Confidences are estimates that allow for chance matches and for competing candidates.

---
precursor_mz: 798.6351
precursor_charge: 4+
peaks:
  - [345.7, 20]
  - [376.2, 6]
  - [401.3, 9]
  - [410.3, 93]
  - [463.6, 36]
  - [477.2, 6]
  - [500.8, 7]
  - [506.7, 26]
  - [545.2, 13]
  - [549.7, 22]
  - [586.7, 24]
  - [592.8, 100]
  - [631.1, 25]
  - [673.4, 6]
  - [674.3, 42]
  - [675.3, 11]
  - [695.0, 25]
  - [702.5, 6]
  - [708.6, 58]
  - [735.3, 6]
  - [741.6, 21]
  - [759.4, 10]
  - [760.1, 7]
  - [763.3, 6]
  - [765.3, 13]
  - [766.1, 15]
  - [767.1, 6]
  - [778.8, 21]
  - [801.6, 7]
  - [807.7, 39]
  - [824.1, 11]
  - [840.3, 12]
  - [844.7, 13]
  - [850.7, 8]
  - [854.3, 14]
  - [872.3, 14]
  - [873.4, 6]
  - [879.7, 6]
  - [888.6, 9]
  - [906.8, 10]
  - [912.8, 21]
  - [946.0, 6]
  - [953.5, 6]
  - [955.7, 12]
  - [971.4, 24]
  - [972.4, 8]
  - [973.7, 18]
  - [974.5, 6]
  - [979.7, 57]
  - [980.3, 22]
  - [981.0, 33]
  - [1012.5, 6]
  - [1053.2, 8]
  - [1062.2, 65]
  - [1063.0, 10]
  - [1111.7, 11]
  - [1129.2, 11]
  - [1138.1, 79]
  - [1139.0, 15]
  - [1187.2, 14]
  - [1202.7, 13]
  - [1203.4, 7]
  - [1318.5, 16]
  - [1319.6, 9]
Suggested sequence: [TMT6plex]-EGEEPTVYS[Phospho]DEEEPK[TMT6plex]DESARK[TMT6plex], probability 98%
Modifications: a TMT 6/10/11-plex tag on the N-terminus, phosphorylation on S9, a TMT 6/10/11-plex tag on K15 and a TMT 6/10/11-plex tag on K21 | Formula: C124[13C]12H215N29[15N]3O53P | Monoisotopic mass: 3190.5163 Da | Error: -1.6 ppm | Matched intensity: 61% | Backbone bonds with an ion: 11 of 20 | Precursor neutral mass: 3190.511 Da | Order taken from the database: E1-E3, P5-T6, Y8-S9, P14-D16, S18-R20
Interpreted peaks: y1+ at 376.2, y4++ at 345.7, y5++ at 410.3, y8++ at 695.0, y10++ at 824.1, y10+++ at 549.7, y11++ at 888.6, y11+++ at 592.8, y12++ at 946.0, y12+++ at 631.1, y17+++ at 840.3, b3+ at 545.2, b4+ at 674.3, b6+ at 872.3, b7+ at 971.4, b16++ at 1187.2, y4-NH3+ at 673.4, y5-H2O+ at 801.6, y11-H2O++ at 879.7, y13-H3PO4++ at 981.0, y14-H3PO4++ at 1062.2, b6-H2O+ at 854.3, b7-H2O+ at 953.5, b16-H3PO4++ at 1138.1, b10++ or y14-H3PO4+++ at 708.6, y17-H3PO4+++ or y16+++ at 807.7, b4+ isotope at 675.3, b6+ isotope at 873.4, b7+ isotope at 972.4

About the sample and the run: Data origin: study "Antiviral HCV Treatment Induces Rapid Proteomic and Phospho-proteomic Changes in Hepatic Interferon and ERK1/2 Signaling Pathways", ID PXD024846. Biological source: Homo sapiens. Sample details: material: liver biopsy; clinical group: chronic hepatitis C virus infection; treatment: before and after direct-acting antiviral therapy mixed in TMT plex. Which instrument? Orbitrap Fusion. Fragments were measured at unit resolution, so match them within 0.5 m/z.